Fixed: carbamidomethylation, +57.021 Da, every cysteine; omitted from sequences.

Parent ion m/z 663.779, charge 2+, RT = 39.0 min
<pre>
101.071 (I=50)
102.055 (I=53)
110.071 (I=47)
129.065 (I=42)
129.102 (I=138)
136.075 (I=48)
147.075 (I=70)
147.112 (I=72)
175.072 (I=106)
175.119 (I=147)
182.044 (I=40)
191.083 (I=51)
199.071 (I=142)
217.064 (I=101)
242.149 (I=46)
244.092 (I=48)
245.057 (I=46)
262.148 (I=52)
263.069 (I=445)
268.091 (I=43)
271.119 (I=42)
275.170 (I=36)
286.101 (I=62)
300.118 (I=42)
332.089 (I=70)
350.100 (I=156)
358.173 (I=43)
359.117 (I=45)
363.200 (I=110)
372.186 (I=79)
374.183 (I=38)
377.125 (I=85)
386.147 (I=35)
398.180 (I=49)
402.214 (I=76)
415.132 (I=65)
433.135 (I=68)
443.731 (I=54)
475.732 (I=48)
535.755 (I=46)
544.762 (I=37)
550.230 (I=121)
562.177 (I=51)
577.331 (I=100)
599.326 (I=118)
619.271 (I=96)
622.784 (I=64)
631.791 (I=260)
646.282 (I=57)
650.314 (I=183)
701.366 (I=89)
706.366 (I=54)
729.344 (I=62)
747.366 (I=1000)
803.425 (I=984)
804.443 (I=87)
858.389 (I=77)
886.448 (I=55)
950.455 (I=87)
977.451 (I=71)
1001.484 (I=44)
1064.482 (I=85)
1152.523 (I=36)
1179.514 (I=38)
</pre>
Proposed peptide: M(+15.99)DSTEPPYS(+27.99)QK
Confidence: 90%
Elemental formula: C55H83N13O23S
Monoisotopic mass: 1325.5445 Da
Intensity explained: 45%
Backbone bonds with an ion: 7 of 10
Taxon: Mus musculus
Observed mass: 1325.543 Da
Residues whose order the peaks leave open: T4-E5, P7-S9
Matched peaks: y1 (147.112); y2 (275.170); y5 (650.314); y6 (747.366); y6++ (374.183); y8 (977.451); y9 (1064.482); y10 (1179.514); b2 (263.069); b3 (350.100); y1-H2O (129.102); y3-H2O (372.186); y6-H2O (729.344); y7-H2O (858.389); b2-CH4SO (199.071); b2-H2O (245.057); b3-CH4SO (286.101); b3-H2O (332.089); b4-H2O (433.135); b5-H2O (562.177); internal PPY (358.173); immonium Q (101.071); immonium E (102.055); immonium Y (136.075)

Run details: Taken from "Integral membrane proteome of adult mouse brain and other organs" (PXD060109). Sampled organism(s): Mus musculus. Experimental condition: genotype: wild type; material: spleen; extract: integral membrane fraction (carbonate-extracted); time: adult. Peptides were generated by digestion with trypsin.